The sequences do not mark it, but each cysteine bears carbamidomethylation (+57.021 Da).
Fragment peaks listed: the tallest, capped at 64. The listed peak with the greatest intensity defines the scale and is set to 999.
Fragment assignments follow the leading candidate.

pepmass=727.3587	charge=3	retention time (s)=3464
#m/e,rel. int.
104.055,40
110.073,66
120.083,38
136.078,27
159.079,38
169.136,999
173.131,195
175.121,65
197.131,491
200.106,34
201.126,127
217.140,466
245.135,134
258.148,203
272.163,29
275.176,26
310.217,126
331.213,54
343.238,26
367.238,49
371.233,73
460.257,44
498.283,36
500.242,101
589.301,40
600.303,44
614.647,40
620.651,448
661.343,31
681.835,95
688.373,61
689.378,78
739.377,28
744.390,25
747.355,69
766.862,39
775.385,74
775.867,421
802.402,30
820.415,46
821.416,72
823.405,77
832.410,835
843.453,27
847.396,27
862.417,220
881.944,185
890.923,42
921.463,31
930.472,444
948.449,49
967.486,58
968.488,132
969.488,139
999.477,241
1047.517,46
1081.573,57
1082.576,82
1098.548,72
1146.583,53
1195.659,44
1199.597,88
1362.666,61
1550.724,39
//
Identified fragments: Imm-M = 104.055 | Imm-H = 110.073 | Imm-F = 120.083 | a(2) = 173.131 | y(1) = 175.121 | b(2) = 201.126 | b(3) = 272.163 | y(13) 2+ = 739.377 | y(7) = 847.396 | y(16) 2+ = 890.923 | y(8) = 948.449 | y(9) = 1047.517 | y(10) = 1146.583
First choice: SLAQDGMTMVVVTHEMGFAR [highly likely]
PTMs: none | Formula: C92H150N26O29S3 | Calculated monoisotopic mass: 2179.0224 Da | Mass error: +14.6 ppm | Explained intensity: 10% | Bond coverage: 9 of 19 | Source protein: Amino acid ABC transporter ATP-binding protein (glnQ, A0A1D2KR30) | Residues: 181-200 | Residues whose order the peaks leave open: S1-L2, D5-M7, T8-V10, H14-A19

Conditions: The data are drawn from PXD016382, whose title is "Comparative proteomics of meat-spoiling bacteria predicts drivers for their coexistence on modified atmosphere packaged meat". Recorded for this sample: material: bacterial cells; medium: meat simulation medium; time: exponential growth phase. Peptides were generated by digestion with trypsin. The measurements used Q Exactive HF-X as the mass spectrometer and HCD for fragmentation.